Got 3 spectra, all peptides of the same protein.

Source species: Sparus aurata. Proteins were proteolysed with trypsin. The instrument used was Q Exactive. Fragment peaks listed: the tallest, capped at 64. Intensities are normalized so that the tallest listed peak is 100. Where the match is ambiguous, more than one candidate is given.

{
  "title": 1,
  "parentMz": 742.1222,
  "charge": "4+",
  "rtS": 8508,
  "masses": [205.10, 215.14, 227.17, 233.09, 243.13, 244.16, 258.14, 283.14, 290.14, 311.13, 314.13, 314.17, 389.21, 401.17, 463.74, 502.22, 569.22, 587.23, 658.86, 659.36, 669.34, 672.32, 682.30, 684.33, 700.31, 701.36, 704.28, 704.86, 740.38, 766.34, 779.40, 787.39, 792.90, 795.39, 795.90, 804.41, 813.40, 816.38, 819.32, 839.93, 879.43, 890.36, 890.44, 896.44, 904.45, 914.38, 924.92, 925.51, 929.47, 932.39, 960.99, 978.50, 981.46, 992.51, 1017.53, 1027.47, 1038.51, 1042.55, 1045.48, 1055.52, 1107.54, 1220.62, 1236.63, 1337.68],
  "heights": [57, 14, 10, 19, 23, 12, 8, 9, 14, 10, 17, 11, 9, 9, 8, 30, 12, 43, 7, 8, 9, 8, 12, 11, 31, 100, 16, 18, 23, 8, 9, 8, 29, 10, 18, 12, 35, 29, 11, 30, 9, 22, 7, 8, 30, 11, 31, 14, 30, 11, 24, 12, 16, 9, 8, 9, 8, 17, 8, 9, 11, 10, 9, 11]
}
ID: TMPTDSADLLLEAQAATGHIIDPTNNQK (99%)
Peak assignments: 701.36 -> y6 | 205.10 -> a2 | 587.23 -> int. PTDSAD | 839.93 -> y16(2+) | 904.45 -> y17(2+) | 929.47 -> y8 | 816.38 -> y7 | 960.99 -> y18(2+) | 243.13 -> int. LE | 740.38 -> y14(2+) | 233.09 -> b2 | 795.90 -> y15-NH3(2+) | 704.86 -> y13(2+) | 314.13 -> int. PTD | 1042.55 -> y9 | 704.28 -> b7 | 215.14 -> int. LE-CO | 804.41 -> y15(2+) | 819.32 -> b8 | 932.39 -> b9 | 1337.68 -> y12 | 314.17 -> int. LEA | 684.33 -> y6-NH3 | 914.38 -> b9-H2O | 227.17 -> int. LL | 1027.47 -> b10-H2O | 1236.63 -> y11 | 389.21 -> y3 | 401.17 -> int. PTDS | 669.34 -> y12(2+) | 1045.48 -> b10 | 258.14 -> y2-NH3 | 1017.53 -> y19(2+)

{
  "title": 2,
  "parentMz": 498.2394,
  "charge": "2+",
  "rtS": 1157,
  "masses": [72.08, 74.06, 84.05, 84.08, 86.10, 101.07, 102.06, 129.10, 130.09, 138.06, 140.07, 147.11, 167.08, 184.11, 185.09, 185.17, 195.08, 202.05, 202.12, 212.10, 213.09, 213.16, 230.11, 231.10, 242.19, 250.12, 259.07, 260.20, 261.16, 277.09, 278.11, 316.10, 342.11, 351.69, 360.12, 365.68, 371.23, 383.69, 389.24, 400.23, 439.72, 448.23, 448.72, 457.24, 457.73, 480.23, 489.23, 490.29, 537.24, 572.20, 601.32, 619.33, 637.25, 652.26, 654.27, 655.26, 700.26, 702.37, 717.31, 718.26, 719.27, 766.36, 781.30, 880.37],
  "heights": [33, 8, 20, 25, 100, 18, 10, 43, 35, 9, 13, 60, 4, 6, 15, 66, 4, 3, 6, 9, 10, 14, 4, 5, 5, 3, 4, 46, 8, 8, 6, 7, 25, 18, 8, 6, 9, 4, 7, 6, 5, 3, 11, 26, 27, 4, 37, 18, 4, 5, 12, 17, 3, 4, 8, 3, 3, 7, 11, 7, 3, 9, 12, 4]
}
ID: QTM[Oxidation]ETELK (99%)
Peak assignments: 86.10 -> Imm-L/I | 147.11 -> y1 | 260.20 -> y2 | 129.10 -> y1-H2O | 489.23 -> prec-H2O(2+) | 130.09 -> y1-NH3 | 84.08 -> Imm-K-NH3 | 84.05 -> Imm-E-H2O | 101.07 -> a1 | 351.69 -> y6-CH4SO(2+) | 490.29 -> y4 | 619.33 -> y5 | 601.32 -> y5-H2O | 102.06 -> Imm-E | 213.09 -> b2-NH3 | 212.10 -> b2-H2O | 766.36 -> y6 | 371.23 -> y3-H2O | 360.12 -> b3-NH3 | 74.06 -> Imm-T | 277.09 -> int. M[Oxidation]E | 389.24 -> y3 | 702.37 -> y6-CH4SO | 202.12 -> a2 | 242.19 -> y2-H2O | 231.10 -> int. ET | 383.69 -> y6(2+) | 259.07 -> int. M[Oxidation]E-H2O | 230.11 -> b2

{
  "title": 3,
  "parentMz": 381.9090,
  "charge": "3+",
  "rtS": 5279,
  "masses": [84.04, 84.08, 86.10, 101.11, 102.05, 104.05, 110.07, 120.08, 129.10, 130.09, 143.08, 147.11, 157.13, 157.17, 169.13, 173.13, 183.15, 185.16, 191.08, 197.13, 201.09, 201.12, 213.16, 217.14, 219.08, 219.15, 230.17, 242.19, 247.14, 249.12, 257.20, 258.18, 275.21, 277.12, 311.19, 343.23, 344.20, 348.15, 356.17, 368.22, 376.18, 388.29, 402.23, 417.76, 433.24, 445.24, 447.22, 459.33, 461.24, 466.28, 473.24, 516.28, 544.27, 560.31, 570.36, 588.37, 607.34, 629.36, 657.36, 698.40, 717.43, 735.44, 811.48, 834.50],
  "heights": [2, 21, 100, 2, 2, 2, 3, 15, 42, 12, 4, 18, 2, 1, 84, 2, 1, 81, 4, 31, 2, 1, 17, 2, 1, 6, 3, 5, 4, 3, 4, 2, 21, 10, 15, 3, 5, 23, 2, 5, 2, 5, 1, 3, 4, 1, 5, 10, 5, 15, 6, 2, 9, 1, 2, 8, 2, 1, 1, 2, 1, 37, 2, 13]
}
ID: VLPVFEAIKK (99%)
Peak assignments: 86.10 -> Imm-L/I | 169.13 -> int. PV-CO | 185.16 -> a2 | 129.10 -> y1-H2O | 735.44 -> y6 | 197.13 -> int. PV | 348.15 -> int. FEA | 275.21 -> y2 | 84.08 -> Imm-K-NH3 | 147.11 -> y1 | 213.16 -> b2 | 311.19 -> y8(3+) | 466.28 -> y8(2+) | 120.08 -> Imm-F | 834.50 -> y7 | 130.09 -> y1-NH3 | 459.33 -> y4 | 277.12 -> int. FE | 544.27 -> int. PVFEA | 588.37 -> y5 | 473.24 -> int. PVFE | 219.15 -> int. VF-CO | 242.19 -> int. IK | 447.22 -> int. VFEA | 344.20 -> int. PVF | 388.29 -> y3 | 368.22 -> y6(2+) | 461.24 -> int. FEAI | 257.20 -> y2-H2O | 247.14 -> int. VF | 249.12 -> int. FE-CO | 417.76 -> y7(2+) | 230.17 -> y4(2+) | 570.36 -> y5-H2O | 84.04 -> Imm-E-H2O | 102.05 -> Imm-E | 376.18 -> int. VFE | 101.11 -> Imm-K | 201.09 -> int. EA | 258.18 -> y2-NH3 | 717.43 -> y6-H2O | 657.36 -> int. PVFEAI

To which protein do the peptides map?
Desmoplakin b (LOC115591463, A0A671W225).